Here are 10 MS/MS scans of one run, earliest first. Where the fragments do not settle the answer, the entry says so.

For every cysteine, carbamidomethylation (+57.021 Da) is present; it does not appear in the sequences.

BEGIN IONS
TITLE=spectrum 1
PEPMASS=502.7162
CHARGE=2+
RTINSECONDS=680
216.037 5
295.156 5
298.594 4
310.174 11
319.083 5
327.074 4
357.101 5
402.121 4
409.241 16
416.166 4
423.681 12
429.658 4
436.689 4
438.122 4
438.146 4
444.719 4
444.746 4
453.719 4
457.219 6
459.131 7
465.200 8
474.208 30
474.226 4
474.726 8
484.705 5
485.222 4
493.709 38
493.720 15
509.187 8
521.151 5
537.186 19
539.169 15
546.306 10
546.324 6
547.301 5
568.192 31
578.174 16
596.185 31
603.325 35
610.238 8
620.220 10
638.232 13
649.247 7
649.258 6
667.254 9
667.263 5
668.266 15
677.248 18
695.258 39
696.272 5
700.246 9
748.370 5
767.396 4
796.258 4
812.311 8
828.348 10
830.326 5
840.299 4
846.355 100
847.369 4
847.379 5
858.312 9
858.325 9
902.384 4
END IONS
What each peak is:
ion	m/z
y2+ +YK	310.174
y3+ +V	409.241
y4+ +H	546.306
y5+ +G	603.325
y6+ +Y[Phospho]	846.355
y6++	423.681
y7++ +T	474.208
b4+	459.131
b5+ +H	596.185
b5++	298.594
b6+ +V	695.258
b7+ +Y	858.312
b7++	429.658
y7-H2O++	465.200
b5-H2O+	578.174
b6-H2O+	677.248
b7-H2O+	840.299
a5+	568.192
a6+	667.263
a7+	830.326
parent-H3PO4++	453.719
parent-H2O++	493.709
int(GHVY)	457.219
int(Y[Phospho]GHV)	537.186
Peptide matches: {"GTY[Phospho]GHVYK": 0.99}
Modified residues: phosphorylation on Y3; Matched intensity: 64%; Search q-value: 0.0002

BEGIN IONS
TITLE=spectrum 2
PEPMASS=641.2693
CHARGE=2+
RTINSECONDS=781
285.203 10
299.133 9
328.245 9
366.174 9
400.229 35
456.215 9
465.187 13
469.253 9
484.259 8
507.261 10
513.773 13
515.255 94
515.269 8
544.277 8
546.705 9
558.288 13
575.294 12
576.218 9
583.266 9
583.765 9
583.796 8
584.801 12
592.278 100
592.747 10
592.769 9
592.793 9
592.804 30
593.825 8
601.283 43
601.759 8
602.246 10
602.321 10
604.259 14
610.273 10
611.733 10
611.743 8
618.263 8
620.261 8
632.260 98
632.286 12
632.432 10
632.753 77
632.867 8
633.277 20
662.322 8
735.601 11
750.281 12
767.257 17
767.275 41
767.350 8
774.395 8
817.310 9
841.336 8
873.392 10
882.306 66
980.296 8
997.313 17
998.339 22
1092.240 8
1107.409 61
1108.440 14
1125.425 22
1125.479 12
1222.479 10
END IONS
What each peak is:
ion	m/z
y5+	767.275
y6+ +D	882.306
y8+ +KD	1125.425
b2+ +RK	285.203
b3+ +D	400.229
b4+ +D	515.255
b8+	1107.409
y7-NH3+	980.296
parent-H3PO4++	592.278
parent-H2O++	632.260
parent-NH3++	632.753
Peptide matches: {"RKDDSY[Phospho]FDR": 0.98}
Modified residues: phosphorylation on Y6; Matched intensity: 50%

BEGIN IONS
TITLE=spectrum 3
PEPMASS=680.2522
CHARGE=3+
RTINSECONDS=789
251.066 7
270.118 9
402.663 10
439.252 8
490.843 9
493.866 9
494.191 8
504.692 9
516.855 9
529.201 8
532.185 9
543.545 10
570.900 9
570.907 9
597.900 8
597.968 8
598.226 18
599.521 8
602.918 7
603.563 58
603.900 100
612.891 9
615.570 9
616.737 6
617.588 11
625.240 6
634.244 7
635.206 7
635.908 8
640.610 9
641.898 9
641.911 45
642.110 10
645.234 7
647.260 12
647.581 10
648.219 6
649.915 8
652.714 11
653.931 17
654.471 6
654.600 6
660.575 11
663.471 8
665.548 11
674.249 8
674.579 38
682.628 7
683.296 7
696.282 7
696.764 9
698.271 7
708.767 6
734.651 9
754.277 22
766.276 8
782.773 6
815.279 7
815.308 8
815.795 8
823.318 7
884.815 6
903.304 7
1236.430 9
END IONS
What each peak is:
ion	m/z
y4+	532.185
y13++	823.318
y14+++ +Y	603.563
b10+	1236.430
b11++ +R	696.764
b12++ +D	754.277
b13++ +G	782.773
y8-H2O++	494.191
y12-NH3++	766.276
parent-H3PO4+++	647.581
parent-H2O+++	674.249
parent-NH3+++	674.579
y14+++ isotope	603.900
Peptide matches: {"DDYPSRGY[Phospho]SDRDGY[Phospho]GR": 0.60, "DDY[Phospho]PSRGYSDRDGY[Phospho]GR": 0.15, "DDYPSRGYS[Phospho]DRDGY[Phospho]GR": 0.10, "other": 0.15}

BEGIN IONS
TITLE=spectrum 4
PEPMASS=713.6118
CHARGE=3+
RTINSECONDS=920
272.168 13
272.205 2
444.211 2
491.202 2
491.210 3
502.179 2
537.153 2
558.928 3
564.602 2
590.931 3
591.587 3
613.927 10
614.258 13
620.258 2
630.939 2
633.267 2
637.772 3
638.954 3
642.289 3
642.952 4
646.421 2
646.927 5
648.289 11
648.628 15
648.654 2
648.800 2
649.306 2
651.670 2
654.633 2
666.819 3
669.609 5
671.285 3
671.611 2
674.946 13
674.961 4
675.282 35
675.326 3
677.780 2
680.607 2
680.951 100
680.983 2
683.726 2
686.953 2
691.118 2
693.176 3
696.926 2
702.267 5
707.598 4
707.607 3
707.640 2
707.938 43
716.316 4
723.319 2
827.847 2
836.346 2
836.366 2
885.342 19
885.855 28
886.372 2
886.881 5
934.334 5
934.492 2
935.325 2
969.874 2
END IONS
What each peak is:
ion	m/z
y2+ +PR	272.168
y7++	491.210
b14++	934.334
b6-NH3+	693.176
b14-H3PO4++	885.342
parent-H3PO4+++	680.951
parent-H2O+++	707.607
parent-NH3+++	707.938
Peptide matches: {"NSS[Phospho]PEDRYEEQERS[Phospho]PR": 0.35, "NS[Phospho]SPEDRYEEQERS[Phospho]PR": 0.15, "NSSPEDRY[Phospho]EEQERS[Phospho]PR": 0.05, "other": 0.45}

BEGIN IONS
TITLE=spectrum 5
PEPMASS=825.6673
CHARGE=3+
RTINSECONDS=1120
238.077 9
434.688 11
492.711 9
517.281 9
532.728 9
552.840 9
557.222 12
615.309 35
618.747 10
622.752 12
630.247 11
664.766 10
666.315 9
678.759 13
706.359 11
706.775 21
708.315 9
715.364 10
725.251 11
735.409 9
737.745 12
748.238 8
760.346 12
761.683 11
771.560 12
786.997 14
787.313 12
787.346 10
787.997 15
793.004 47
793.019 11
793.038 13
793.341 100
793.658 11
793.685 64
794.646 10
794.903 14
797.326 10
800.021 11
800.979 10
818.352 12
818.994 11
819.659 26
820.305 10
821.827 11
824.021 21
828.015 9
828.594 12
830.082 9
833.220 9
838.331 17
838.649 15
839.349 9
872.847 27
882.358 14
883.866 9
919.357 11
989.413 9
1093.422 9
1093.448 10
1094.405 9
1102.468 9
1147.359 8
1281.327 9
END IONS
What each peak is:
ion	m/z
y5+	615.309
b7++	434.688
b12++	706.775
b19++	1093.422
y10-H2O+	1102.468
y16-H3PO4++	882.358
b9-H2O+	1094.405
b15-H2O++	838.331
parent-H3PO4+++	793.004
parent-H2O+++	819.659
parent-H3PO4+++ isotope	793.341
Peptide matches: {"RTEARSS[Phospho]DEENGPPSS[Phospho]PDLDR": 0.30, "RTEARS[Phospho]SDEENGPPSS[Phospho]PDLDR": 0.15, "RTEARSS[Phospho]DEENGPPS[Phospho]SPDLDR": 0.15, "RT[Phospho]EARSSDEENGPPSS[Phospho]PDLDR": 0.10, "other": 0.30}

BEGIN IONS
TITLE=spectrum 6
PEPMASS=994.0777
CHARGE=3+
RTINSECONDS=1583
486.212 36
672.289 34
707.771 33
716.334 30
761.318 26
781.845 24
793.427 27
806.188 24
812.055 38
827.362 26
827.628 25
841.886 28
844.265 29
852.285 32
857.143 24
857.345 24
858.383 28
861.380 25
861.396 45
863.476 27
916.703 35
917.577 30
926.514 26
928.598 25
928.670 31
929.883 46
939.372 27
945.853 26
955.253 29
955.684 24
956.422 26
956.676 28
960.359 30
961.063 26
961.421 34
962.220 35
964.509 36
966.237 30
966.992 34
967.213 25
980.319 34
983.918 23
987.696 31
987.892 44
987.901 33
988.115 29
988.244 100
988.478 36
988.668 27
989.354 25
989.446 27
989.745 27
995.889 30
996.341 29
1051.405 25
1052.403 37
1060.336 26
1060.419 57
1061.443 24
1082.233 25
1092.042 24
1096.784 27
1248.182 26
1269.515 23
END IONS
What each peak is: -
Peptide matches: no confident match

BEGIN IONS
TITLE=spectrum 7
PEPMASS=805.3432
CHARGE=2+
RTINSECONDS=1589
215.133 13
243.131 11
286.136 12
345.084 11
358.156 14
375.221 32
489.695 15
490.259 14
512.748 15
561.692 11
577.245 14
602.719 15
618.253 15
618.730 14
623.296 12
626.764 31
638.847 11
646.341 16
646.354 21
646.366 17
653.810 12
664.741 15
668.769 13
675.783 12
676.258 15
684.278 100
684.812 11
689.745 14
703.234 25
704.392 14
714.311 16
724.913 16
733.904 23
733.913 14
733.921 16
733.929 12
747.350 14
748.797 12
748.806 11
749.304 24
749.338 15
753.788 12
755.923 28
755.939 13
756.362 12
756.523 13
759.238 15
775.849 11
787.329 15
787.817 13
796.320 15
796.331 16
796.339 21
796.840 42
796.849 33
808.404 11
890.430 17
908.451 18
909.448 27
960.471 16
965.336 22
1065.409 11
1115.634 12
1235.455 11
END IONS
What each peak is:
ion	m/z
y3+ +VEK	375.221
y4+ +D	490.259
y5+ +R	646.354
y7+ +FD	908.451
y9++ +TY[Phospho]	626.764
y10++ +D	684.278
y11++ +E	748.797
b2+ +LE	243.131
b3+ +D	358.156
b9+	1235.455
y7-H2O+	890.430
y9-NH3++	618.253
parent-H3PO4++	756.362
parent-H2O++	796.339
parent-NH3++	796.840
Peptide matches: {"LEDTY[Phospho]FDRDVEK": 0.99}
Modified residues: phosphorylation on Y5; Matched intensity: 33%

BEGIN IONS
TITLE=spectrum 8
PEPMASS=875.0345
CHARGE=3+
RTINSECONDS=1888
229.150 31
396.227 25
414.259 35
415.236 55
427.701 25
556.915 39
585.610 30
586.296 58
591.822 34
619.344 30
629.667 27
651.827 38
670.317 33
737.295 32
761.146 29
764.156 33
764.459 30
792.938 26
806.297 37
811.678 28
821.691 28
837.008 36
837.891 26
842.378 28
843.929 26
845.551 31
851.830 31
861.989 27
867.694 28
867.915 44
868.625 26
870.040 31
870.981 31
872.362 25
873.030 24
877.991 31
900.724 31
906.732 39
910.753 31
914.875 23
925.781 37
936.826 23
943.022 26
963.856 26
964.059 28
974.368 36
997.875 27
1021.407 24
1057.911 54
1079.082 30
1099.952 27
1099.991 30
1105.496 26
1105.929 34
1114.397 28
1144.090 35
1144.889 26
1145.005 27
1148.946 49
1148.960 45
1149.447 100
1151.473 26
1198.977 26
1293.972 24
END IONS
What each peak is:
ion	m/z
y6+	586.296
y16++	1021.407
y19++ +SPA	1148.946
y19-H3PO4++	1099.952
b4-H2O+	396.227
parent-H3PO4+++	842.378
y19++ isotope	1149.447
Peptide matches: {"NLVSPAY[Phospho]CTQES[Phospho]REEIPGGEAR": 0.20, "NLVS[Phospho]PAY[Phospho]CTQESREEIPGGEAR": 0.15, "NLVS[Phospho]PAYCTQES[Phospho]REEIPGGEAR": 0.10, "NLVSPAY[Phospho]CT[Phospho]QESREEIPGGEAR": 0.05, "other": 0.50}

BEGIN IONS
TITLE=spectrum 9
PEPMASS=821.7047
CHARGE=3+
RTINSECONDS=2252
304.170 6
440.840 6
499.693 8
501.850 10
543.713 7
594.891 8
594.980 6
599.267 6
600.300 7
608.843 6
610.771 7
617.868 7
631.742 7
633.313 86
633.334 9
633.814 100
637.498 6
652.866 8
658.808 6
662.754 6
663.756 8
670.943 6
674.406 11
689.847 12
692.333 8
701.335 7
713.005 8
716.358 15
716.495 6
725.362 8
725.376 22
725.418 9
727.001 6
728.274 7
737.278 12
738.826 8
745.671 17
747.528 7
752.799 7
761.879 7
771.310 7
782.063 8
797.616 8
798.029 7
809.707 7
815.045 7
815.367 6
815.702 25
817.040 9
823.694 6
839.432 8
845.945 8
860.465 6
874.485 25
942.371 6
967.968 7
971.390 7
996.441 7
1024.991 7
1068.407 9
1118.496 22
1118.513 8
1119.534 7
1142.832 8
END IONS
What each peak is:
ion	m/z
y6+	716.358
y11++	633.313
y12++ +I	689.847
y13++ +A	725.376
y15++ +QI	845.945
y19+++	745.671
b9-NH3+	1068.407
parent-H2O+++	815.702
y11++ isotope	633.814
Peptide matches: {"EVGEDY[Phospho]QIAIPDSHLPVSEER": 0.90}
Modified residues: phosphorylation on Y6; Matched intensity: 40%; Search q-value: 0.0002

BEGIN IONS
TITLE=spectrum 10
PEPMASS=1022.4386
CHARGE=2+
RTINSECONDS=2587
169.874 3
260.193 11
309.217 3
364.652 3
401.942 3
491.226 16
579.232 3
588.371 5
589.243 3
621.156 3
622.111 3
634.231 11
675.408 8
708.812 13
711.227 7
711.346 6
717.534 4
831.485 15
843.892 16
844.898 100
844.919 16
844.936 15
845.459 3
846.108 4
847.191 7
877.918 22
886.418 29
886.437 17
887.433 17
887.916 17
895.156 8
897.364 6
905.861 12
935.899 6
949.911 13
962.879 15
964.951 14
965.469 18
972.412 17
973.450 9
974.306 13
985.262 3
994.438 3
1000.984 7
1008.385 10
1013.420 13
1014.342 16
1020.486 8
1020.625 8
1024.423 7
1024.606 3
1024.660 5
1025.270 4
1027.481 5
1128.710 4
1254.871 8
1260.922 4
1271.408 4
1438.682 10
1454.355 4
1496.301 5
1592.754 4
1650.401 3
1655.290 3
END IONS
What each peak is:
ion	m/z
y2+ +LK	260.193
y5+ +SLQ	588.371
y6+ +S	675.408
y8+ +GV	831.485
y15++	844.898
y16-H3PO4++	886.418
parent-H3PO4++	973.450
parent-H2O++	1013.420
Peptide matches: {"SST[Phospho]PPGES[Phospho]YFGVSSLQLK": 0.55, "S[Phospho]STPPGES[Phospho]YFGVSSLQLK": 0.20, "SST[Phospho]PPGESY[Phospho]FGVSSLQLK": 0.10, "other": 0.15}

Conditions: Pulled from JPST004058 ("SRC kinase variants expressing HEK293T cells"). The biological source of the sample is Homo sapiens. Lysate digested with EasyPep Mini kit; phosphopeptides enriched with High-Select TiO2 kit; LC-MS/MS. Conditions of this sample: strain: HEK293T; material: cell lysate; extract: TiO2 phosphopeptide enrichment. Digestion: trypsin.